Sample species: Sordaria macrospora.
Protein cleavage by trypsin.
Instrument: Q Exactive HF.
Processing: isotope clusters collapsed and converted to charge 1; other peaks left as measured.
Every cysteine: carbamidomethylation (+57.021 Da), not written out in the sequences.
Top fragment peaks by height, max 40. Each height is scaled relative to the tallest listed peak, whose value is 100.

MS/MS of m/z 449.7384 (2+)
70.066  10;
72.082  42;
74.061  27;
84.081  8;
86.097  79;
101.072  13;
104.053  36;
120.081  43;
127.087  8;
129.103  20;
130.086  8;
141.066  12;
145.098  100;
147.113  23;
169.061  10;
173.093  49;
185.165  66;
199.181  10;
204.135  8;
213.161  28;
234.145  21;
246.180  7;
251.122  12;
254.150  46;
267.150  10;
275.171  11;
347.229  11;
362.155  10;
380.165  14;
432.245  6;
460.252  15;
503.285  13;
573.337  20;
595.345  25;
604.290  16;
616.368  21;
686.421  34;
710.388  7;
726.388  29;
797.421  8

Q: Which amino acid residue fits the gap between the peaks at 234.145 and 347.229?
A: They sit 113.084 apart, and that matches leucine or isoleucine (L/I) (residue mass 113.084).

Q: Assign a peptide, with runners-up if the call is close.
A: TAMFTLSK, probability 99%

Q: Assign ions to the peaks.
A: 74.061: a1, 84.081: K-NH3 immonium, 86.097: L/I immonium, 104.053: M immonium, 120.081: F immonium, 129.103: y1-H2O, 130.086: y1-NH3, 145.098: a2, 147.113: y1, 173.093: b2, 234.145: y2, 347.229: y3, 362.155: int. MFT-H2O, 380.165: int. MFT, 595.345: y5, 726.388: y6, 797.421: y7